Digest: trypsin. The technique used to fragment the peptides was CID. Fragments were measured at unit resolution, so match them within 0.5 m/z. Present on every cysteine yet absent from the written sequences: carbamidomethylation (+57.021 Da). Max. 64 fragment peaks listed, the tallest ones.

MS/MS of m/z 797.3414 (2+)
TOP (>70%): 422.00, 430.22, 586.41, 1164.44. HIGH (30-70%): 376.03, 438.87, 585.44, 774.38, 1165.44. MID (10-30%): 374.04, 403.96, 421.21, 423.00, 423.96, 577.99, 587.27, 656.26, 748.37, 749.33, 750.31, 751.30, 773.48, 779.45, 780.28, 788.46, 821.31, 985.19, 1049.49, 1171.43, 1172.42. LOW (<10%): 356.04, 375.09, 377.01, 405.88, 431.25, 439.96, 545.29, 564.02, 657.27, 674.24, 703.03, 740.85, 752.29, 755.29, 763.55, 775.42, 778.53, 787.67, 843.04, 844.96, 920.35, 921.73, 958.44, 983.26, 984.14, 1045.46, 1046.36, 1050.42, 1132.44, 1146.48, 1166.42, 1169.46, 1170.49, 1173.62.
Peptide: (+42.01)-ASSSSSSHFEDPSAR (0.99)
Theoretical neutral mass: 1592.6703 Da
Precursor mass error: -1.3 ppm
Intensity explained: 34%
Bonds covered: 8 of 14
Residues whose order the peaks leave open: P12-R15
Annotated peaks: y4 at 430.22; b11 at 1164.44; b11 isotope at 1165.44; b8 at 773.48; precursor-H2O++ at 788.46; y7 at 821.31; b10 at 1049.49; y6-H2O at 656.26; y6 at 674.24; y9 at 1045.46; y10 at 1132.44; y5 at 545.29; y4 isotope at 431.25; b8-H2O at 755.29; y14++ at 740.85; b9 at 920.35; b11-H2O at 1146.48; y8 at 958.44; b10 isotope at 1050.42; y9 isotope at 1046.36